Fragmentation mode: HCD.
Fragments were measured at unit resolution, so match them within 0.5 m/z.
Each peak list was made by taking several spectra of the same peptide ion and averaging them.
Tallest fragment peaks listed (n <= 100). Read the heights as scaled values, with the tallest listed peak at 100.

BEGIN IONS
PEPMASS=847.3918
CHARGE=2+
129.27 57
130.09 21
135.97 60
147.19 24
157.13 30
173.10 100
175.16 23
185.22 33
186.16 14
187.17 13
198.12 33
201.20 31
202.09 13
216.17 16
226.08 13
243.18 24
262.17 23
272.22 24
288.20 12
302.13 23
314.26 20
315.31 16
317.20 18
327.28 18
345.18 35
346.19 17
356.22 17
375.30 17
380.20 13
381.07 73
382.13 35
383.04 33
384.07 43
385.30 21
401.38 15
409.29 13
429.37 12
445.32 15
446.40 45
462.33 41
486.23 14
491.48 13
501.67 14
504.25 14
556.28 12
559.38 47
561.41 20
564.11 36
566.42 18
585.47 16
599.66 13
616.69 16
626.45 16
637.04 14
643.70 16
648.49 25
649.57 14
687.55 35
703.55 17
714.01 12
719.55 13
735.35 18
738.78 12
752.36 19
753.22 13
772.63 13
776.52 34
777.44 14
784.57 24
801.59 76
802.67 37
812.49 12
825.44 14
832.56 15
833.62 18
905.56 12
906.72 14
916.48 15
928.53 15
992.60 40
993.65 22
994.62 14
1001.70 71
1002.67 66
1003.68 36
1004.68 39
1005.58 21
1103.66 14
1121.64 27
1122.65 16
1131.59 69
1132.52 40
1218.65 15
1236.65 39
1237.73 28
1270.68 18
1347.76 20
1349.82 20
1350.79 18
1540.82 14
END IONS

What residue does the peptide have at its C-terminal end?
Lysine (K).

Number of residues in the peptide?
Residue count: 17.

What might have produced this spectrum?
GSAELDESEGASVSLDK (0.99)

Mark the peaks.
y1-H2O = 129.27 | y4 = 462.33 | y10 = 992.60 | y12 = 1236.65 | b4 = 345.18 | y8 = 776.52 | b3-H2O = 198.12 | y12 isotope = 1237.73 | y11 = 1121.64 | y6 = 648.49 | y1 = 147.19 | y2 = 262.17 | y10 isotope = 993.65 | y13 = 1349.82 | y5 = 561.41 | b4-H2O = 327.28 | a4 = 317.20 | y13 isotope = 1350.79 | y3 = 375.30 | y11 isotope = 1122.65 | b3 = 216.17 | y12-H2O = 1218.65 | y4-NH3 = 445.32 | y6 isotope = 649.57 | y8 isotope = 777.44 | y7 = 719.55 | y9 = 905.56

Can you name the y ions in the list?
y1, y2, y3, y4, y5, y6, y7, y8, y9, y10, y11, y12 and y13.

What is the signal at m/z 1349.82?
m/z 1349.82 = y13; the last 13 residues (LDESEGASVSLDK), charge 1+.

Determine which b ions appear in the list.
b3 and b4.